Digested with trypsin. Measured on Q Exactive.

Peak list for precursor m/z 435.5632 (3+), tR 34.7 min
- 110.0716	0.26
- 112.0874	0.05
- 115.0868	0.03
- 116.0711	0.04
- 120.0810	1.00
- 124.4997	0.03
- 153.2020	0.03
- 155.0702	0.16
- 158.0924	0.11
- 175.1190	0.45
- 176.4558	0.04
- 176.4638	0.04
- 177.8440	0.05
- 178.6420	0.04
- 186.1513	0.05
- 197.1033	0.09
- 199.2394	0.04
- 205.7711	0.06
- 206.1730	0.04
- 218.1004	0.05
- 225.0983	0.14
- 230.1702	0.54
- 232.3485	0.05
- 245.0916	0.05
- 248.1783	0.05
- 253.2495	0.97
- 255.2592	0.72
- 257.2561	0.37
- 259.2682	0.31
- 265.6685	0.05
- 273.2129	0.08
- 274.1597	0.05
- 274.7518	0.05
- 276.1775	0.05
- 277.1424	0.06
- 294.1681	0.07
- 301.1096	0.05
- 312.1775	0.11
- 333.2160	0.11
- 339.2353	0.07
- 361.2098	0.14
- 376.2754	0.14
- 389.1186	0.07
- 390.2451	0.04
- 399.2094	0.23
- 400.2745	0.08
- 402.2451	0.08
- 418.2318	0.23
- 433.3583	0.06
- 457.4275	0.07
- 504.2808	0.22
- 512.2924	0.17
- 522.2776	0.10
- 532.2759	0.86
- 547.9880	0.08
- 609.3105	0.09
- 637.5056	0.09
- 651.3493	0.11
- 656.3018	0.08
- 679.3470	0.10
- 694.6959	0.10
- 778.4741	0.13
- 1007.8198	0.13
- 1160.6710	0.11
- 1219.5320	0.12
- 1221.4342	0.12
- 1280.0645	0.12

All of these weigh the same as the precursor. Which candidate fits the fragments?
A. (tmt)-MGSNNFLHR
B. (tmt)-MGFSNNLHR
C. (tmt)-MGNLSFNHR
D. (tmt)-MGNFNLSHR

(tmt)-MGNFNLSHR (D). b and y ion matches: 4 for A, 4 for B, 5 for C and 8 for D.

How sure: 0.99
Fragment matches:
y1 +R: 175.1190
y2 +H: 312.1775
y3 +S: 399.2094
y4 +L: 512.2924
b1 +(tmt)-M: 361.2098
b2 +G: 418.2318
b3 +N: 532.2759
b4 +F: 679.3470
y1-NH3: 158.0924
y2-H2O: 294.1681
y5-NH3: 609.3105
a1: 333.2160
a3: 504.2808
a4: 651.3493
immonium H: 110.0716
immonium R-NH3: 112.0874
immonium F: 120.0810
cleaved tag: 230.1702